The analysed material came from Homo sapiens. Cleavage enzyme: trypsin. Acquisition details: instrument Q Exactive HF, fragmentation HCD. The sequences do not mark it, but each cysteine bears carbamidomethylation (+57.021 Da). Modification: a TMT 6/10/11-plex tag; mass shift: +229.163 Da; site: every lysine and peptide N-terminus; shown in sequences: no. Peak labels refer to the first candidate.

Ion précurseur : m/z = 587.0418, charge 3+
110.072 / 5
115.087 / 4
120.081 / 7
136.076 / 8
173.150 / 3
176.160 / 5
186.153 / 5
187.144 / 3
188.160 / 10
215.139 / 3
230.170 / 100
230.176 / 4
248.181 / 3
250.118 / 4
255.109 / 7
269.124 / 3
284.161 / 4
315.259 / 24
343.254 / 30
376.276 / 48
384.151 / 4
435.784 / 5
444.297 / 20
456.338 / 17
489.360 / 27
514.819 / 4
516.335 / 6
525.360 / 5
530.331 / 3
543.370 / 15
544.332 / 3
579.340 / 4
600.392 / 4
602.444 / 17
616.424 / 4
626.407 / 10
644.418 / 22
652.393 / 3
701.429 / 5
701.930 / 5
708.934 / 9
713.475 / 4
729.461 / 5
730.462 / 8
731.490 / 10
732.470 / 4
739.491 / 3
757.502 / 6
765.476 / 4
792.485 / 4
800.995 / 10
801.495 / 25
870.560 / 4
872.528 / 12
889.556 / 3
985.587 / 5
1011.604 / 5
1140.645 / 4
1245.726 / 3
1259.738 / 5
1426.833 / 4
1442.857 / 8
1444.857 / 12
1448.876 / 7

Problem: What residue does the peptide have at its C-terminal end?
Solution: That is lysine (K).

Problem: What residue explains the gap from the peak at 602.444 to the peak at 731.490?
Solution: Delta = 129.046; match: glutamate (E) (residue mass 129.043).

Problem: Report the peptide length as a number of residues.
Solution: It contains 11 residues.

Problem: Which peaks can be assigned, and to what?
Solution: 187.144 is internal TI-CO, 215.139 is internal TI, 230.170 is intact tag, 315.259 is a1, 343.254 is b1, 376.276 is y1, 435.784 is y5-NH3(2+), 444.297 is y5(2+), 456.338 is b2, 489.360 is y2, 514.819 is b7(2+), 525.360 is b3-H2O, 543.370 is b3, 579.340 is b8(2+), 602.444 is y3, 616.424 is a4, 626.407 is b4-H2O, 644.418 is b4, 652.393 is y9(2+), 708.934 is y10(2+), 713.475 is y4-H2O, 731.490 is y4, 739.491 is b5-H2O, 757.502 is b5, 870.560 is y5-NH3, 872.528 is b6, 985.587 is y6-NH3, 1011.604 is b7-NH3, 1140.645 is b8-NH3

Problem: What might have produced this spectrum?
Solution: ILSTIDRELLK
Reliability: near certain, 99%

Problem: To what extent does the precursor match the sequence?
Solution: The calculated m/z is 587.0413, so the error is +0.9 ppm.